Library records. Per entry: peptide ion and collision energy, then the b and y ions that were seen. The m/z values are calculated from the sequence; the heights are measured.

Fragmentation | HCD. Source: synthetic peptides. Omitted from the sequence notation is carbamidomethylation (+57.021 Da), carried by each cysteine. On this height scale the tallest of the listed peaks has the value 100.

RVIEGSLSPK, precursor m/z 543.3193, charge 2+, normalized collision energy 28
1. 147.1128 8 (y1)
2. 244.1656 85 (y2)
3. 321.6821 1 (b6 2+)
4. 331.1976 14 (y3)
5. 369.2609 1 (b3)
6. 378.2242 1 (b7 2+)
7. 421.7402 4 (b8 2+)
8. 444.2816 2 (y4)
9. 470.2665 1 (b9 2+)
10. 498.3035 7 (b4)
11. 531.3137 1 (y5)
12. 555.3250 2 (b5)
13. 588.3351 5 (y6)
14. 642.3569 9 (b6)
15. 717.3777 1 (y7)
16. 755.4410 20 (b7)
17. 830.4618 2 (y8)
18. 842.4730 100 (b8)
19. 929.5302 3 (y9)
20. 939.5258 1 (b9)

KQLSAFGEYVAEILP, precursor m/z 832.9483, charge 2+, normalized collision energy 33
1. 116.0706 100 (y1)
2. 229.1547 64 (y2)
3. 257.1608 3 (b2)
4. 370.2449 12 (b3)
5. 431.2269 11 (b8 2+)
6. 457.2769 4 (b4)
7. 512.7585 41 (b9 2+)
8. 528.3140 18 (b5)
9. 562.2928 45 (b10 2+)
10. 597.8113 26 (b11 2+)
11. 662.3326 11 (b12 2+)
12. 675.3824 22 (b6)
13. 732.4039 6 (b7)
14. 861.4465 61 (b8)
15. 1024.5098 90 (b9)
16. 1123.5782 58 (b10)
17. 1194.6154 31 (b11)
18. 1323.6580 87 (b12)
19. 1436.7421 13 (b13)

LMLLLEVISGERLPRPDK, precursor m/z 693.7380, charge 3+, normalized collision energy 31
1. 147.1128 11 (y1)
2. 245.1318 60 (b2)
3. 358.2159 29 (b3)
4. 471.3000 8 (b4)
5. 534.3015 7 (y9 2+)
6. 577.8174 5 (y10 2+)
7. 634.3595 13 (y11 2+)
8. 683.8937 18 (y12 2+)
9. 748.4150 55 (y13 2+)
10. 804.9570 100 (y14 2+)
11. 861.4991 73 (y15 2+)
12. 909.5371 6 (b16 2+)
13. 918.0411 100 (y16 2+)
14. 983.5613 19 (y17 2+)

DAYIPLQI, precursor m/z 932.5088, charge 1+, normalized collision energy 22
1. 260.1605 6 (y2)
2. 350.1347 11 (b3)
3. 373.2445 1 (y3)
4. 463.2187 8 (b4)
5. 470.2973 100 (y4)
6. 560.2715 3 (b5)
7. 583.3813 5 (y5)
8. 673.3555 3 (b6)
9. 746.4447 1 (y6)
10. 801.4141 6 (b7)

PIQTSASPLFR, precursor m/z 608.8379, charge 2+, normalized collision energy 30
1. 175.1190 14 (y1)
2. 211.1441 77 (b2)
3. 322.1874 3 (y2)
4. 339.2027 73 (b3)
5. 440.2504 19 (b4)
6. 503.7694 17 (y9 2+)
7. 527.2824 9 (b5)
8. 532.3242 31 (y4)
9. 560.3115 5 (y10 2+)
10. 619.3562 33 (y5)
11. 685.3515 10 (b7)
12. 690.3933 41 (y6)
13. 777.4254 65 (y7)
14. 782.4043 10 (b8)
15. 878.4730 100 (y8)
16. 1006.5316 100 (y9)
17. 1119.6157 13 (y10)

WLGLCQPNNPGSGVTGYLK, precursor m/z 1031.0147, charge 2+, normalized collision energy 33
1. 147.1128 13 (y1)
2. 260.1969 12 (y2)
3. 300.1707 21 (b2)
4. 357.1921 43 (b3)
5. 423.2602 3 (y3)
6. 470.2762 8 (b4)
7. 480.2816 13 (y4)
8. 581.3293 24 (y5)
9. 630.3068 7 (b5)
10. 652.3357 5 (y13 2+)
11. 680.3978 2 (y6)
12. 716.3650 3 (y14 2+)
13. 737.4192 14 (y7)
14. 758.3654 12 (b6)
15. 824.4512 11 (y8)
16. 881.4727 10 (y9)
17. 978.5255 100 (y10)
18. 1083.5040 3 (b9)
19. 1092.5684 11 (y11)
20. 1206.6113 3 (y12)
21. 1303.6641 89 (y13)
22. 1591.7533 8 (y15)

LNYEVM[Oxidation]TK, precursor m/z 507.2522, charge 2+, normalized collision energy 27
1. 147.1128 9 (y1)
2. 228.1343 64 (b2)
3. 248.1605 12 (y2)
4. 391.1976 6 (b3)
5. 393.6888 8 (y6 2+)
6. 395.1959 22 (y3)
7. 450.7102 2 (y7 2+)
8. 494.2643 54 (y4)
9. 520.2402 2 (b4)
10. 623.3069 35 (y5)
11. 786.3702 100 (y6)
12. 900.4131 39 (y7)

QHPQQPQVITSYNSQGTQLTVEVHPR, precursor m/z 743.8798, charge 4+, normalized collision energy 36
1. 175.1190 36 (y1)
2. 272.1717 92 (y2)
3. 363.1775 11 (b3)
4. 409.2306 42 (y3)
5. 422.7067 69 (b7 2+)
6. 472.2408 48 (b8 2+)
7. 491.2361 11 (b4)
8. 508.2990 44 (y4)
9. 619.2947 100 (b5)
10. 637.3416 68 (y5)
11. 716.3475 13 (b6)
12. 736.4100 52 (y6)
13. 837.4577 92 (y7)
14. 844.4060 44 (b7)
15. 943.4744 45 (b8)
16. 950.5418 52 (y8)
17. 1078.6003 33 (y9)
18. 1236.6696 66 (y11)
19. 1364.7281 15 (y12)

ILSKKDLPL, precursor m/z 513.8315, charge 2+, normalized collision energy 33
1. 132.1019 8 (y1)
2. 227.1754 22 (b2)
3. 229.1547 100 (y2)
4. 314.2074 3 (b3)
5. 342.2387 3 (y3)
6. 400.7475 18 (y7 2+)
7. 448.2842 6 (b8 2+)
8. 457.2895 51 (y8 2+)
9. 570.3973 3 (b5)
10. 585.3607 11 (y5)
11. 685.4243 38 (b6)
12. 713.4556 9 (y6)
13. 798.5084 40 (b7)
14. 800.4876 74 (y7)
15. 895.5612 5 (b8)
16. 913.5717 15 (y8)

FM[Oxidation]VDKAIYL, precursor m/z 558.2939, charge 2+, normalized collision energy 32
1. 132.1019 44 (y1)
2. 295.1111 76 (b2)
3. 295.1652 100 (y2)
4. 354.6729 4 (b6 2+)
5. 394.1795 16 (b3)
6. 408.2493 1 (y3)
7. 411.2149 7 (b7 2+)
8. 484.7597 2 (y8 2+)
9. 492.7466 1 (b8 2+)
10. 509.2065 16 (b4)
11. 607.3813 5 (y5)
12. 637.3014 16 (b5)
13. 708.3385 70 (b6)
14. 722.4083 12 (y6)
15. 821.4226 71 (b7)
16. 968.5121 8 (y8)
17. 984.4859 11 (b8)